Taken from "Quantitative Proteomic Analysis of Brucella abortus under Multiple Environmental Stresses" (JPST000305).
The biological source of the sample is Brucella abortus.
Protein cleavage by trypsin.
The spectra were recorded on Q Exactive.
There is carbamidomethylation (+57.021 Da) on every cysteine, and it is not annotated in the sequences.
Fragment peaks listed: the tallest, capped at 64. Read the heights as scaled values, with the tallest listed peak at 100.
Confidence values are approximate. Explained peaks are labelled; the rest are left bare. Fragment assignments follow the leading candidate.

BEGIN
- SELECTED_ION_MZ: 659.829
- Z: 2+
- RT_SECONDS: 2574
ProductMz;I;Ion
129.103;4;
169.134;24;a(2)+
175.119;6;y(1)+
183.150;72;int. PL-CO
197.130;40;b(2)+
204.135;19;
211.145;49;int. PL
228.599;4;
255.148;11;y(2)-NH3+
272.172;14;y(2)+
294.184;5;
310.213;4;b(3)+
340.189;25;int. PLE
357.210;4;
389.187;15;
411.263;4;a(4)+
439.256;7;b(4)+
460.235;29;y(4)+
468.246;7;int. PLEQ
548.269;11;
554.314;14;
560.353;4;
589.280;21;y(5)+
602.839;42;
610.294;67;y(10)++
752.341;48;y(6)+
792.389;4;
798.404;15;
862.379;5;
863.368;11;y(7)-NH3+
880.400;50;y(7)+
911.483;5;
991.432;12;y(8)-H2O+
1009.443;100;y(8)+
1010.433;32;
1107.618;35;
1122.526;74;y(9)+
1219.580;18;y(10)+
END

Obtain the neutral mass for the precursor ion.
1317.643 Da, calculated as (m/z − 1.00728) × 2.

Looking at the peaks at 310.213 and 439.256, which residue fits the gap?
The two peaks differ by 129.043; this matches glutamate (E), residue mass 129.043.

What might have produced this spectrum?
VPLEQYEGMPR
Probability correct: 99%